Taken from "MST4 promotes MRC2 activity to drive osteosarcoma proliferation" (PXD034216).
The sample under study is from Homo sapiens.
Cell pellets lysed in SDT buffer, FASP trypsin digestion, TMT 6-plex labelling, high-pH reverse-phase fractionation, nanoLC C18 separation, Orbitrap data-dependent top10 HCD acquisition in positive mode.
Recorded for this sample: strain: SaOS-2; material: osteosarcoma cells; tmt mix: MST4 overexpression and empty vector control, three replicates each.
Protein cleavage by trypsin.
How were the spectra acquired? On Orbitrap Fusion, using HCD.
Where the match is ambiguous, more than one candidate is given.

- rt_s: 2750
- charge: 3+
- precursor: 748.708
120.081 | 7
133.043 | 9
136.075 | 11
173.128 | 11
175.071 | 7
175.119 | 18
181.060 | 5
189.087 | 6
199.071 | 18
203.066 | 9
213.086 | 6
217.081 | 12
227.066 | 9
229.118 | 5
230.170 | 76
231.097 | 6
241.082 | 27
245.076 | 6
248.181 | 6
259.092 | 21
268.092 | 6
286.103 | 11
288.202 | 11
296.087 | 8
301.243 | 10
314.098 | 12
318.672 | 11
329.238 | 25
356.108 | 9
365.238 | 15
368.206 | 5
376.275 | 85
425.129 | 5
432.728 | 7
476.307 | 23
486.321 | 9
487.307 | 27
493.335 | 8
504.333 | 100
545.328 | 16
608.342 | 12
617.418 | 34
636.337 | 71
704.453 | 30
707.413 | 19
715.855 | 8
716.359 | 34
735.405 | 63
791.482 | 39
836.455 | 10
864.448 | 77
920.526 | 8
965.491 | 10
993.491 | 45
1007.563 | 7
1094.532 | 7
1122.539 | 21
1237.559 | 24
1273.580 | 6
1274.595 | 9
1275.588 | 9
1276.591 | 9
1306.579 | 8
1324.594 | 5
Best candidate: (tmt)-VFC(cam)VEEEDSESSLQK(tmt)
Estimated confidence: 99%
Other possibilities: -
PTMs: a TMT 6/10/11-plex tag on the N-terminus, carbamidomethylation on C3 and a TMT 6/10/11-plex tag on K15 | Calculated monoisotopic mass: 2243.1033 Da | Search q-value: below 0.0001 | From protein: Ribosomal RNA processing protein 1 homolog B (RRP1B, Q14684) | Protein positions: 384-398 | Protein's organism: Homo sapiens | Order taken from the database: none
Peak assignments:
376.275 y1
504.333 y2
617.418 y3
704.453 y4
791.482 y5
920.526 y6
1007.563 y7
329.238 b1
476.307 b2
636.337 b3
735.405 b4
864.448 b5
993.491 b6
1122.539 b7
1237.559 b8
1324.594 b9
486.321 y2-H2O
487.307 y2-NH3
1306.579 b9-H2O
301.243 a1
608.342 a3
707.413 a4
836.455 a5
965.491 a6
1094.532 a7
175.071 int. SS
189.087 int. SE-CO
199.071 int. SE-H2O
203.066 int. DS
217.081 int. SE
227.066 int. ED-H2O
229.118 int. VE
231.097 int. EE-CO
241.082 int. EE-H2O
245.076 int. ED
259.092 int. EE
120.081 imm. F
133.043 imm. C(cam)
230.170 whole tag